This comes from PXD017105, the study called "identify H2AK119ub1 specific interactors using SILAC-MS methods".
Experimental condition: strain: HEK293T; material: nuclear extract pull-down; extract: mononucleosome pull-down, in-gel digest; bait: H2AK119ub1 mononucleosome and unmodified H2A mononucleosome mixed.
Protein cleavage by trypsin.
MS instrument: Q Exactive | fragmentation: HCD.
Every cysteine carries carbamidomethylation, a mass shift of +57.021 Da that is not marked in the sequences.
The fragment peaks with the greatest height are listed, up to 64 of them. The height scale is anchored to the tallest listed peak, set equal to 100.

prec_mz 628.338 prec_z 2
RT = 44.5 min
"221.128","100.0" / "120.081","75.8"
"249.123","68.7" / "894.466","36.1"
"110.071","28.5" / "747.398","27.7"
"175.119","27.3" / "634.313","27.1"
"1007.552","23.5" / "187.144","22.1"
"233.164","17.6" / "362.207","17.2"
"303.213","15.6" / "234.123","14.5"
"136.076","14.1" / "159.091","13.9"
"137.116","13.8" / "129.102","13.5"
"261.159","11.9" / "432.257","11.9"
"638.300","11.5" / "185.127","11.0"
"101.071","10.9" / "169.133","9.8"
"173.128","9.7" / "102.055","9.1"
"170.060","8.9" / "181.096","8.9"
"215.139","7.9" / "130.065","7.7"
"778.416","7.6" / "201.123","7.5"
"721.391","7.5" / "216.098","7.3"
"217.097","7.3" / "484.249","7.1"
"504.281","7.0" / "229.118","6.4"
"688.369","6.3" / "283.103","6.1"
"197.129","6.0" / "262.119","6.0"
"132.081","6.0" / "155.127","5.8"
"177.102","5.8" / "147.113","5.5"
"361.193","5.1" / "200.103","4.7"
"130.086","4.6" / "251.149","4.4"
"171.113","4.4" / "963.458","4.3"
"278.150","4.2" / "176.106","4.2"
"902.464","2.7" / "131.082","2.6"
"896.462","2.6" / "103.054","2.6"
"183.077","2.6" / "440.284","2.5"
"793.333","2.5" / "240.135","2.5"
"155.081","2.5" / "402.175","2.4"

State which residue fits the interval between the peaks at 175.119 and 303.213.
Measured gap 128.094 versus residue mass 128.095: a match to lysine (K).

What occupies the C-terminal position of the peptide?
That is arginine (R).

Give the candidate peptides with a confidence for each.
TFLFISDEKR
Chance of being right: 99%
Alternative assignments: -

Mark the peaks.
- 175.119: y1
- 303.213: y2
- 432.257: y3
- 634.313: y5
- 747.398: y6
- 894.466: y7
- 1007.552: y8
- 504.281: y8++
- 249.123: b2
- 362.207: b3
- 221.128: a2
- 173.128: int(IS-CO)
- 201.123: int(IS)
- 233.164: int(FL-CO)
- 261.159: int(FL)
- 102.055: imm(E)
- 120.081: imm(F)

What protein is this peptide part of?
N-acetyltransferase ESCO2 (ESCO2, Q56NI9), residues 478 to 487.